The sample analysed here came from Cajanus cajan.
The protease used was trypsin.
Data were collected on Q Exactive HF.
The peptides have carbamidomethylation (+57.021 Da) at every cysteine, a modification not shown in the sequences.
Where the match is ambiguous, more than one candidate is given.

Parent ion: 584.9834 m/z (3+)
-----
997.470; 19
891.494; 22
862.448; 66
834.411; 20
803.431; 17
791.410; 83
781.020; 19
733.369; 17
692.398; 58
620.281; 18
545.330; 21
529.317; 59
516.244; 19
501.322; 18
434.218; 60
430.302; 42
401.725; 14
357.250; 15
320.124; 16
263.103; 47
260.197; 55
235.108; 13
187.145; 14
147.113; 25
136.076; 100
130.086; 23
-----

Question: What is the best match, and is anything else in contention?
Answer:
1) KGMLVFDAAQFDGILK | 99%

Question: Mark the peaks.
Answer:
130.09  y1-NH3
147.11  y1
187.15  y3^2
235.11  int(FD-CO)
260.20  y2
263.10  int(FD)
320.12  int(FDG)
401.73  y7-H2O^2
430.30  y4
501.32  a5
529.32  b5
545.33  y5
692.40  y6
791.41  b7
803.43  y7-NH3
862.45  b8
891.49  y8

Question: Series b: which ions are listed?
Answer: b5, b7 and b8.

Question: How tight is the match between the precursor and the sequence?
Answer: Theory gives m/z 584.9833; the error is then +0.2 ppm.

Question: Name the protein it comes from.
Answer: Phospholipase A-2-activating protein (KK1_012329, A0A151TG88), residues 487 to 502.

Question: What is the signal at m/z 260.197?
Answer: That's y2 at m/z 260.197, in other words the last 2 residues (LK), charge 1+.